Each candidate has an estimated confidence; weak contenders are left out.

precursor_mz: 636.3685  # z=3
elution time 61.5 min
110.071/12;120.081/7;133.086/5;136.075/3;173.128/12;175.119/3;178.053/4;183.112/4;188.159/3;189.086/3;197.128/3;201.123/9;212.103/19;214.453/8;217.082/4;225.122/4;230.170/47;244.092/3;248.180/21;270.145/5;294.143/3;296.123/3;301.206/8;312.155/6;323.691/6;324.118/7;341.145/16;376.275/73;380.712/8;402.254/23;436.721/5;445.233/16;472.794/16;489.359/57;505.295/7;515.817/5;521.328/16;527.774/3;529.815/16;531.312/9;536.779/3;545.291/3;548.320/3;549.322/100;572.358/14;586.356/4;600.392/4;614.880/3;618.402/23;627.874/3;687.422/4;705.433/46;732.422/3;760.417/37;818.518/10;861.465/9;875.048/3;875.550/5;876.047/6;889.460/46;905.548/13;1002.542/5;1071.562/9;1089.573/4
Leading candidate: [TMT6plex]-ATFPNELSLSELK[TMT6plex] - 0.99
Precursor error: +1.0 ppm; Explained intensity: 74%; Bonds covered: 11 of 12; Precursor neutral mass: 1906.084 Da; Residues whose order the peaks leave open: P4-N5
Identified fragments: y1 +K[TMT6plex] = 376.275 | y2 +L = 489.359 | y3 +E = 618.402 | y4 +S = 705.433 | y5 +L = 818.518 | y6 +S = 905.548 | b1 +[TMT6plex]-A = 301.206 | b2 +T = 402.254 | b3 +F = 549.322 | b5 +PN = 760.417 | b6 +E = 889.460 | b7 +L = 1002.542 | b8 +S = 1089.573 | y3-H2O = 600.392 | y4-H2O = 687.422 | b3-H2O = 531.312 | b8-H2O = 1071.562 | a3 = 521.328 | a5 = 732.422 | a6 = 861.465 | int LS-CO = 173.128 | int LS-H2O = 183.112 | int SE-CO = 189.086 | int LS = 201.123 | int PN = 212.103 | int SE = 217.082 | int NE = 244.092 | int PNE = 341.145 | imm F = 120.081 | cleaved tag = 230.170

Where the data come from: Protease: trypsin.